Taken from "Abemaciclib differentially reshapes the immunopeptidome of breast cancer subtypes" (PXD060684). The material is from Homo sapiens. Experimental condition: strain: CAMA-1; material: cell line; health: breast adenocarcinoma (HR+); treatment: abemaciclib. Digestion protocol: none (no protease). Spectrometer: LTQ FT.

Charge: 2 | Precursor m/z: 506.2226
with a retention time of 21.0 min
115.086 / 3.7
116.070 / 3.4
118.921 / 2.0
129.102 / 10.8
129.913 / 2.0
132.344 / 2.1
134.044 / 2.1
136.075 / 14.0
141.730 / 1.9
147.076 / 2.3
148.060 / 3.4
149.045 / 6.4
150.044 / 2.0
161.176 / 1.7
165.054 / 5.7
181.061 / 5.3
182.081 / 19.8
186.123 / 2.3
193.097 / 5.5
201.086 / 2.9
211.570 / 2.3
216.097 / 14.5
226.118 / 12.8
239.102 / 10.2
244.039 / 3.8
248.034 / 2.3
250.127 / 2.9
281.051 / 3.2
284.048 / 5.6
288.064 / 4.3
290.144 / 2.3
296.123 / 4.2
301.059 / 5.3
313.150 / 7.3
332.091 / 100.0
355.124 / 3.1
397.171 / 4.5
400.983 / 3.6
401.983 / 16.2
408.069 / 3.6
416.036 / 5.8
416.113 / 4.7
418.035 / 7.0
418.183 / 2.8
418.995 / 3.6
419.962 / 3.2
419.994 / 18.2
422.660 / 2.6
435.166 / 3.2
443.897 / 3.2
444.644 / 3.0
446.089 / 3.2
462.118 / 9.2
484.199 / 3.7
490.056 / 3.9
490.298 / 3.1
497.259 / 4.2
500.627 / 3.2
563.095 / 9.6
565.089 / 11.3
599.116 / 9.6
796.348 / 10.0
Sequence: SQPQSSTGGY 0.99
Theoretical neutral mass: 1010.4305 Da
Backbone bonds with an ion: 7 of 9
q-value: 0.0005
Measured neutral mass: 1010.431 Da
Order not shown by the fragments: S1-Q2, Q4-S5
Annotation: 182.08: y1, 239.10: y2, 296.12: y3, 397.17: y4, 484.20: y5, 796.35: y8, 216.10: b2, 313.15: b3, 136.08: Imm-Y